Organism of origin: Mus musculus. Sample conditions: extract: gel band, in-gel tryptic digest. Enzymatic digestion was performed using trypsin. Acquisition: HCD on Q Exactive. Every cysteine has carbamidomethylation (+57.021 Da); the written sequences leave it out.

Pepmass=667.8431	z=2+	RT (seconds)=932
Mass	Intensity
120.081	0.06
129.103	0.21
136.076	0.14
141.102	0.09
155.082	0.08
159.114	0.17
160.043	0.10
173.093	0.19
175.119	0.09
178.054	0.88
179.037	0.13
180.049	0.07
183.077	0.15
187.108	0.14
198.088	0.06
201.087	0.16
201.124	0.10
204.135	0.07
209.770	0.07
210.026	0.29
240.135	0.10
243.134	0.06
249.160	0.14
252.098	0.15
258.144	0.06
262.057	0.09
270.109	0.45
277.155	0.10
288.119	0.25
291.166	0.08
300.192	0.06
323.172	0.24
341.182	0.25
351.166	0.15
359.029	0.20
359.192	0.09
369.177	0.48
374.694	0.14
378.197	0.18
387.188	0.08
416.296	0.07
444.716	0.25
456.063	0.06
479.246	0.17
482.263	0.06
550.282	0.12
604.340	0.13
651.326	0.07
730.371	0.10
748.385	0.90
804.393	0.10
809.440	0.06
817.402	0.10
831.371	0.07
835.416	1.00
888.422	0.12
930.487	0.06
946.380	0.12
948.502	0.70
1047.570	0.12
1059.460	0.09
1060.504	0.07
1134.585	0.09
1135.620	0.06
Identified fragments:
204.135  y_2
291.166  y_3
378.197  y_4
479.246  y_5
550.282  y_6
651.326  y_7
748.385  y_8
374.694  y_8 2+
835.416  y_9
948.502  y_10
1047.570  y_11
201.087  b_2
288.119  b_3
387.188  b_4
129.103  y_1-H2O
187.108  y_2-NH3
730.371  y_8-H2O
817.402  y_9-H2O
930.487  y_10-H2O
183.077  b_2-H2O
270.109  b_3-H2O
369.177  b_4-H2O
482.263  b_5-H2O
173.093  a_2
359.192  a_4
201.124  int LS
240.135  int ASV-H2O
258.144  int ASV
300.192  int SVL
Possible peptides:
  EASVLSPTATSSGK - 0.99
Modified residues: none; Chemical formula: C55H95N15O23; Precursor error: -0.7 ppm; Source protein: Nascent polypeptide-associated complex subunit alpha, muscle-specific form (Naca, P70670); Organism: Mus musculus; Measured neutral mass: 1333.672 Da; Order taken from the database: E1-A2, G13-K14